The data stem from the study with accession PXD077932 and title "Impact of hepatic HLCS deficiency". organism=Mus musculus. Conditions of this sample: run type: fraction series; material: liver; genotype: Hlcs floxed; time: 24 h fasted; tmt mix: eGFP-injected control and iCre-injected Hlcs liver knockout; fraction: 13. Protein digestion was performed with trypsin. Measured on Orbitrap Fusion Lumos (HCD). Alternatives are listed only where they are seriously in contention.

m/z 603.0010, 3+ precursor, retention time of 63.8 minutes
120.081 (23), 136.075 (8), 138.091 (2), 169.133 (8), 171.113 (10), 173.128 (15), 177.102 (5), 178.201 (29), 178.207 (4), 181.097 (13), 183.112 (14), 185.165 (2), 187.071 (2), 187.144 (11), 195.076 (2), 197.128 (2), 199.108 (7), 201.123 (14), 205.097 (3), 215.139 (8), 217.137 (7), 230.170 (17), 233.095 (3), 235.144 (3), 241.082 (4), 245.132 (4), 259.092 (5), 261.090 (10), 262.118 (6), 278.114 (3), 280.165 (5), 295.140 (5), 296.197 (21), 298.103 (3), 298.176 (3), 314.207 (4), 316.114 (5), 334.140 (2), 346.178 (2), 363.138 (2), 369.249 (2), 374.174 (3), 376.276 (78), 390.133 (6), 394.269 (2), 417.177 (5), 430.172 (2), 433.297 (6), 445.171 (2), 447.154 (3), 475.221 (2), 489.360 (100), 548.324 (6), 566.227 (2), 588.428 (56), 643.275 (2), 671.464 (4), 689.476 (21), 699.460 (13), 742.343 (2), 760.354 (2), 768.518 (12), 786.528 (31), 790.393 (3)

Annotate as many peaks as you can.
376.276 [y1+ +K(+229.16)] | 489.360 [y2+ +I] | 588.428 [y3+ +V] | 689.476 [y4+ +T] | 786.528 [y5+ +P] | 201.123 [b2+ +VT] | 314.207 [b3+ +L] | 760.354 [b7+] | 671.464 [y4-H2O+] | 768.518 [y5-H2O+] | 183.112 [b2-H2O+] | 296.197 [b3-H2O+] | 742.343 [b7-H2O+] | 173.128 [a2+] | 171.113 [int(PT-CO)] | 177.102 [int(GF-CO)] | 181.097 [int(PT-H2O)] | 187.071 [int(EG)] | 187.144 [int(TL-CO)] | 197.128 [int(TL-H2O)] | 199.108 [int(PT)] | 205.097 [int(GF)] | 215.139 [int(TL)] | 217.137 [int(LM-CO)] | 233.095 [int(ME-CO)] | 241.082 [int(EE-H2O)] | 245.132 [int(LM)] | 259.092 [int(EE)] | 261.090 [int(ME)] | 262.118 [int(FN)] | 280.165 [int(PTV-H2O)] | 298.103 [int(EEG-H2O)] | 298.176 [int(PTV)] | 316.114 [int(EEG)] | 334.140 [int(EGF)] | 346.178 [int(TLM)] | 374.174 [int(LME)] | 390.133 [int(MEE)] | 447.154 [int(MEEG)] | 475.221 [int(TLME)] | 120.081 [imm(F)] | 230.170 [cleaved tag]

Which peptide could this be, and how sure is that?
{"VTLMEEGFNPTVIK(+229.16)": "99%"}

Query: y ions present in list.
y1, y2, y3, y4 and y5.